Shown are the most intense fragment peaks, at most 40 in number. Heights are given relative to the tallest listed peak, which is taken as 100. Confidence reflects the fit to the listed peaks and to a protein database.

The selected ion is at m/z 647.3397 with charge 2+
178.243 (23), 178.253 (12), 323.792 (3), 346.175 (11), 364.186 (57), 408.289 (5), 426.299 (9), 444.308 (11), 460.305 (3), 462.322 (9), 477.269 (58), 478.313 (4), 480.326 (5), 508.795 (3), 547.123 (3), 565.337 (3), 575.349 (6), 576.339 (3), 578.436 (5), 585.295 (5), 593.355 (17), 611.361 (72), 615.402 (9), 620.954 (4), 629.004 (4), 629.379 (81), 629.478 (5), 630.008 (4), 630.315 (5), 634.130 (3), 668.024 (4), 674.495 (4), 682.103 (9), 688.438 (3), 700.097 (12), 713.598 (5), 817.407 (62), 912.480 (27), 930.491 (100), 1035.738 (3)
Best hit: ISYPQEVIPTF - 0.90
Formula: C62H92N12O18; Theoretical neutral mass: 1292.6653 Da; Matched intensity: 48%; Source protein: DNA replication licensing factor MCM4 (MCM4, P33991); Protein positions: 227-237; Measured neutral mass: 1292.665 Da
Marked peaks:
178.243 23 unknown
178.253 12 unknown
323.792 3 unknown
346.175 11 b(3)-H2O
364.186 57 b(3)
408.289 5 unknown
426.299 9 unknown
444.308 11 unknown
460.305 3 unknown
462.322 9 unknown
477.269 58 y(4)
478.313 4 unknown
480.326 5 unknown
508.795 3 unknown
547.123 3 unknown
565.337 3 unknown
575.349 6 unknown
576.339 3 y(5)
578.436 5 unknown
585.295 5 unknown
593.355 17 unknown
611.361 72 unknown
615.402 9 unknown
620.954 4 unknown
629.004 4 unknown
629.379 81 unknown
629.478 5 unknown
630.008 4 unknown
630.315 5 unknown
634.130 3 unknown
668.024 4 unknown
674.495 4 unknown
682.103 9 unknown
688.438 3 unknown
700.097 12 unknown
713.598 5 unknown
817.407 62 b(7)
912.480 27 b(8)-H2O
930.491 100 b(8)
1035.738 3 unknown

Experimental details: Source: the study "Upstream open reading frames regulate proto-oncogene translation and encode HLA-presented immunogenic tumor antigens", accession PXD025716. Taxonomy: Homo sapiens. Sample conditions: material: CD34-enriched hematopoietic progenitor cells from mobilized blood; clinical group: benign (no hematological malignancy); extract: HLA class I peptides (W6/32 immunoaffinity); method: nano-LC-MS/MS, Orbitrap Fusion Lumos, CID, positive. These peptides were analyzed without prior protease digestion. Peptide fragmentation: CID.